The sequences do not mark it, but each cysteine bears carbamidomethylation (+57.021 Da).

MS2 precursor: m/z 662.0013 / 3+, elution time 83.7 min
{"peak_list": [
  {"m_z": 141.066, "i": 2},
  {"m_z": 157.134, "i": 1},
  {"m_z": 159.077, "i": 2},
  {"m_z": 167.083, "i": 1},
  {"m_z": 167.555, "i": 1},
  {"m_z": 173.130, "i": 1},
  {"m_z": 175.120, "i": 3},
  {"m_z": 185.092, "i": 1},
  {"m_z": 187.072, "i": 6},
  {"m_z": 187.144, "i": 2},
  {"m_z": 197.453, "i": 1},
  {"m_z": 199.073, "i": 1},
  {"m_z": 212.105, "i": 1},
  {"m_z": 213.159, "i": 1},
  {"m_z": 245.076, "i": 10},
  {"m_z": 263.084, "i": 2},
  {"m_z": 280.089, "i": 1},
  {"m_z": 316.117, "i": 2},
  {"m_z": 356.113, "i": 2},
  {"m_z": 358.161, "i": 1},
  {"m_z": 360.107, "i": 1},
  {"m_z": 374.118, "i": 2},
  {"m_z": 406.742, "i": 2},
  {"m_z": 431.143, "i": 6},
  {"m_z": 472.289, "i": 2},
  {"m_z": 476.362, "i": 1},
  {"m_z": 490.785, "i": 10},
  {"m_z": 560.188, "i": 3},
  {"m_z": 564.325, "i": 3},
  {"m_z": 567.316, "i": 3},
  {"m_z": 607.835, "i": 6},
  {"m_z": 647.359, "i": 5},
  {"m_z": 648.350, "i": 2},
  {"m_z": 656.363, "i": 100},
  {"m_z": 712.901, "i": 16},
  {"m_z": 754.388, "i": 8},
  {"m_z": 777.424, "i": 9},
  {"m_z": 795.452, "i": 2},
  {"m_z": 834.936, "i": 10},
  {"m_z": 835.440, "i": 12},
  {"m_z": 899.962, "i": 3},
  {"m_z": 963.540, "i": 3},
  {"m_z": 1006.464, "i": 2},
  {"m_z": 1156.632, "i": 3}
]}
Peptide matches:
1. ADEDELPSFPAPSRPLSR - 99%
Chemical formula: C86H134N24O30
Calculated mass: 1982.9698 Da
Explained intensity: 84%
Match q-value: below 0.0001
Source protein: Protoheme IX farnesyltransferase, mitochondrial (Cox10, Q8CFY5)
Precursor neutral mass: 1982.982 Da
Fragment annotation:
- a2, 159.08
- internal PS-H2O, 167.08
- y1, 175.12
- internal PS, 185.09
- b2, 187.07
- internal DE, 245.08
- b3, 316.12
- internal DEL, 358.16
- internal DED, 360.11
- internal EDE, 374.12
- y7 2+, 406.74
- b4, 431.14
- y4, 472.29
- y9 2+, 490.79
- b5, 560.19
- y10 2+, 564.33
- y11 2+, 607.84
- y12-H2O 2+, 647.36
- y12 2+, 656.36
- y13 2+, 712.90
- y14 2+, 777.42
- y7-NH3, 795.45
- y15 2+, 834.94
- y15 2+ iso1, 835.44
- y9-NH3, 963.54

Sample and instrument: The sample is from Mus musculus. Lysis in 100 mM sodium carbonate; 20,000 g pellet as membrane fraction solubilised in RIPA; FASP digestion with trypsin/LysC; nano-LC C18 EASY-Spray column on Q Exactive, label-free (LFQ). Conditions of this sample: strain: F9; tumor type: teratocarcinoma; extract: membrane-enriched fraction. Cleavage enzyme: trypsin. Instrument: Q Exactive, HCD.